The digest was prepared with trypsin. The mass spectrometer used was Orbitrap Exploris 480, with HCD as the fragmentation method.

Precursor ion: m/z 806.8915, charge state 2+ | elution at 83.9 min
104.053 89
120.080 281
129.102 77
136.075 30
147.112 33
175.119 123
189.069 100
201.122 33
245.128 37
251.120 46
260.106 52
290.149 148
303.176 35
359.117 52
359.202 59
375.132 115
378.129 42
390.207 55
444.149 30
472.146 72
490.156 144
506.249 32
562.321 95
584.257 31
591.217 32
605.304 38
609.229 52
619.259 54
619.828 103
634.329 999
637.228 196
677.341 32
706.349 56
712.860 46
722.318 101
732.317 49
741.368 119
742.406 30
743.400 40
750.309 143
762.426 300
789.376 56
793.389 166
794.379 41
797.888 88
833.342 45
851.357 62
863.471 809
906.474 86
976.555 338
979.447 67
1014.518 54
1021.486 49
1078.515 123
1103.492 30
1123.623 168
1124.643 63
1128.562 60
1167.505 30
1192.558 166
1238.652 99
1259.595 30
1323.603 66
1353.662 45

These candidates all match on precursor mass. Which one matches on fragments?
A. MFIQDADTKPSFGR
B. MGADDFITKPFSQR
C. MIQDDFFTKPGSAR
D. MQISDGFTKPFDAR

B fits best. The b and y ion matches total 2 for A, 23 for B, 6 for C and 6 for D.

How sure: confident
Peak annotations:
y5 634.329
y7 863.471
y8 976.555
y6 762.426
immonium F 120.080
b6 637.228
y9 1123.623
b5 490.156
b7 750.309
y1 175.119
y13++ 741.368
b4 375.132
y10++ 619.828
a7 722.318
b2 189.069
y10 1238.652
y9++ 562.321
immonium M 104.053
precursor-H2O++ 797.888
b5-H2O 472.146
b9 979.447
b8 851.357
y3 390.207
internal-GADD 359.117
a6 609.229
b3 260.106
y12++ 712.860
b8-H2O 833.342
y11 1353.662
internal-DDF 378.129
internal-PF 245.128
y2 303.176
y11++ 677.341